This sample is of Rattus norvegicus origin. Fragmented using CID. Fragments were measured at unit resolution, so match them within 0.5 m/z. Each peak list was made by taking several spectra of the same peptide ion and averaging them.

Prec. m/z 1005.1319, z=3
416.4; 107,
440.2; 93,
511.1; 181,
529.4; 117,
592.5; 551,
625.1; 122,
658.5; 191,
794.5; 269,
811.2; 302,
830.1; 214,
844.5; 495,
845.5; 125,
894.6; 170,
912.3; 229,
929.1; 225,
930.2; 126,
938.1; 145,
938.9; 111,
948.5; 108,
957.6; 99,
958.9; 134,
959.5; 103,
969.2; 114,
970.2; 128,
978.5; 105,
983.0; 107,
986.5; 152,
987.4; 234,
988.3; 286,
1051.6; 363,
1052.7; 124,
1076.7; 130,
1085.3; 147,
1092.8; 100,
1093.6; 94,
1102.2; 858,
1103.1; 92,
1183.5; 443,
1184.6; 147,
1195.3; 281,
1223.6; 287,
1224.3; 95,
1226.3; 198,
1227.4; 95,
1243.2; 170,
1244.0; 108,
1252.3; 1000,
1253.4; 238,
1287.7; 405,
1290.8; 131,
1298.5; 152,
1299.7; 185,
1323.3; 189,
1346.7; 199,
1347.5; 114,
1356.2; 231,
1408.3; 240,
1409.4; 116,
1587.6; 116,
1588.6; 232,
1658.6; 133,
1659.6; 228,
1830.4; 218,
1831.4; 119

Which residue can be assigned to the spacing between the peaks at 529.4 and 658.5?
The interval measures 129.1 and matches glutamate (E), residue mass 129.0.

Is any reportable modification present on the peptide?
Yes, report cyclisation to pyroglutamate on Q1.

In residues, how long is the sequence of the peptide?
The peptide is 28 residues long.

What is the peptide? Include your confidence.
Q[Gln->pyro-Glu]AGEAAGGWTGQESLSDSDPEIWELLQR - 99%

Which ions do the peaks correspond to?
y22^2+ at 1252.3, y19^2+ at 1102.2, y9^2+ at 592.5, y6 at 844.5, y9 at 1183.5, y23^2+ at 1287.7, y18^2+ at 1051.6, b9 at 811.2, y21^2+ at 1223.6, y20^2+ at 1195.3, y13^2+ at 794.5, b26^2+ at 1356.2, b10 at 912.3, b13 at 1226.3, y5 at 658.5, y24^2+ at 1323.3, b25^2+ at 1299.7, b6 at 511.1, y15^2+ at 894.6, b24^2+ or y22-H2O^2+ at 1243.2, y10 at 1298.5, b22^2+ at 1085.3, y9 isotope at 1184.6, y16^2+ at 958.9, y6 isotope at 845.5, b8 at 625.1, y4 at 529.4, y13 at 1587.6, b11 at 969.2, y7 at 957.6, b13 isotope at 1227.4, b5 at 440.2

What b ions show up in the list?
b5, b6, b8, b9, b10, b11, b13, b22, b25 and b26.

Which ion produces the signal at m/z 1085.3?
Ion: b22^2+. m/z: 1085.3. Corresponds to the first 22 residues (QAGEAAGGWTGQESLSDSDPEI), charge 2+.